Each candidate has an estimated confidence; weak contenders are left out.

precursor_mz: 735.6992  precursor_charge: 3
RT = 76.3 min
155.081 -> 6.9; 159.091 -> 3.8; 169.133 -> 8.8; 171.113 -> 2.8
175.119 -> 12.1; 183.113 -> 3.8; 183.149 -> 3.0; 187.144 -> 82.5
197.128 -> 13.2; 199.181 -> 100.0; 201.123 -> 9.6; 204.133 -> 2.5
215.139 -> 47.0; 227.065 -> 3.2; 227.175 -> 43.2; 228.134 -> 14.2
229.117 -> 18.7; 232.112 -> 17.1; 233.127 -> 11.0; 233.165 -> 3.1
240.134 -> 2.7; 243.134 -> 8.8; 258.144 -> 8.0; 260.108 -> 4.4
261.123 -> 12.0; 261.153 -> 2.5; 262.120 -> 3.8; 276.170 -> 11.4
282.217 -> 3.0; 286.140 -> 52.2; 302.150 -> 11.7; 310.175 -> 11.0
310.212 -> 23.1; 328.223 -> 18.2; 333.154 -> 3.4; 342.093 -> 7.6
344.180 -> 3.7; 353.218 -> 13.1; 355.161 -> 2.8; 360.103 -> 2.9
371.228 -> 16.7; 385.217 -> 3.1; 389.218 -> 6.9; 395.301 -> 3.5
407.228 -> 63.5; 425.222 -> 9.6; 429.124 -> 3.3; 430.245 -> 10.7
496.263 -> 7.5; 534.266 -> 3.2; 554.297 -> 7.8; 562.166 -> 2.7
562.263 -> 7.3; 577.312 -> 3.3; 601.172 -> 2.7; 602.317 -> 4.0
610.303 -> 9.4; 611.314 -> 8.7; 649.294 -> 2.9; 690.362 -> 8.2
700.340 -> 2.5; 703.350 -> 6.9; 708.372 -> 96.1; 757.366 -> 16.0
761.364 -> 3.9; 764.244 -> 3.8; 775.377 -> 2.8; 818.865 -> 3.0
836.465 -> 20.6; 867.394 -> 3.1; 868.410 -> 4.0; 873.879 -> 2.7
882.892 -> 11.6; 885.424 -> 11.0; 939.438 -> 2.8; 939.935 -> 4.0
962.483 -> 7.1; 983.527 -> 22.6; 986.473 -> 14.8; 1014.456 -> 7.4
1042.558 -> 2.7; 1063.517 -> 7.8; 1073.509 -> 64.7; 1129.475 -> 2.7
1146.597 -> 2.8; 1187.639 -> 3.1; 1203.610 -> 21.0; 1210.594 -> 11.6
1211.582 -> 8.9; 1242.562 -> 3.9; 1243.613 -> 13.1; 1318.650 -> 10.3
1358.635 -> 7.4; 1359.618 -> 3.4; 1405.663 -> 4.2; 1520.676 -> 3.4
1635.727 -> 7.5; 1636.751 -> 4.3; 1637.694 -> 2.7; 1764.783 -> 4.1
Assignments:
mz,ion
310.175,y2
407.228,y3
554.297,y4
611.314,y5
708.372,y6
836.465,y7
983.527,y8
1146.597,y9
1203.610,y10
602.317,y10²⁺
1318.650,y11
1405.663,y12
703.350,y12²⁺
1520.676,y13
1635.727,y14
1764.783,y15
882.892,y15²⁺
939.438,y16²⁺
227.175,b2
328.223,b3
389.218,y3-H2O
873.879,y15-H2O²⁺
310.212,b3-H2O
939.935,b17-NH3²⁺
199.181,a2
155.081,internal PG
187.144,internal LT-CO
197.128,internal LT-H2O
215.139,internal LT
233.127,internal PY-CO
243.134,internal LE
261.123,internal PY
276.170,internal FK
302.150,internal PGF
342.093,internal EDD-H2O
344.180,internal TLE
360.103,internal EDD
430.245,internal FKPG
562.263,internal PGFPY
Peptide candidates:
1. LLTLEDDSDGYFKPGFPYK, probability 99%
Mods: none
Formula: C104H149N21O32
Monoisotopic mass: 2204.0678 Da
Backbone bonds with an ion: 16 of 18
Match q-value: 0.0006
Cleavage: one end was not made by the enzyme

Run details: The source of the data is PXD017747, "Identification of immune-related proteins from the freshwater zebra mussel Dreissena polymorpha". This one is from Dreissena polymorpha. Digestion: trypsin. Instrument for these spectra: Q Exactive HF.